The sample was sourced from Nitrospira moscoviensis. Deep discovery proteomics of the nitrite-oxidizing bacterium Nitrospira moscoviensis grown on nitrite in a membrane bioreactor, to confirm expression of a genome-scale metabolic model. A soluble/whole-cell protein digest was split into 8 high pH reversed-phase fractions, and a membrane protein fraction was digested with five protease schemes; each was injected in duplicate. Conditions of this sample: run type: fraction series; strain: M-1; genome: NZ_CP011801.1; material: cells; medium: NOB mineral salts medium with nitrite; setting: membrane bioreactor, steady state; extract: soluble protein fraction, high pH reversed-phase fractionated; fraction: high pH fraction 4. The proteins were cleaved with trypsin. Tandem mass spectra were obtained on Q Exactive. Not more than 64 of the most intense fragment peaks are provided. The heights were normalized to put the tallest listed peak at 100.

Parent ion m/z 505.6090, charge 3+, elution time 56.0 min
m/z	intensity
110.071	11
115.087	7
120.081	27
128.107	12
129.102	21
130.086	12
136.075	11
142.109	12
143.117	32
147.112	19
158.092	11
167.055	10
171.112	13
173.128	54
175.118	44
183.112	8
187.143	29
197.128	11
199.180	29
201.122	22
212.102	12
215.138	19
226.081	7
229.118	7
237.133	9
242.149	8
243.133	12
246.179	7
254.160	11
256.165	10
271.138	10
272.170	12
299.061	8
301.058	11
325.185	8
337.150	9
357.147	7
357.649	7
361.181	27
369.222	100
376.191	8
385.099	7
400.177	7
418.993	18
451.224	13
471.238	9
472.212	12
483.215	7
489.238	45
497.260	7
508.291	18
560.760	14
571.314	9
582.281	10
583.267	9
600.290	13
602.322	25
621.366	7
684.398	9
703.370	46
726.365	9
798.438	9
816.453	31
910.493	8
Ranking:
#1 VTVENGVLTLQGER (secure, 99%)
Calculated monoisotopic mass: 1513.8100 Da; Mass error: -3.2 ppm; Taxon: Nitrospira moscoviensis; Observed mass: 1513.805 Da; Residues whose order the peaks leave open: V1-T2, V3-G6, G12-E13
Marked peaks:
  175.118 y1
  361.181 y3
  489.238 y4
  602.322 y5
  703.370 y6
  816.453 y7
  201.122 b2
  600.290 b6
  158.092 y1-NH3
  472.212 y4-NH3
  798.438 y7-H2O
  183.112 b2-H2O
  582.281 b6-H2O
  583.267 b6-NH3
  173.128 a2
  271.138 internal NGV
  400.177 internal VENG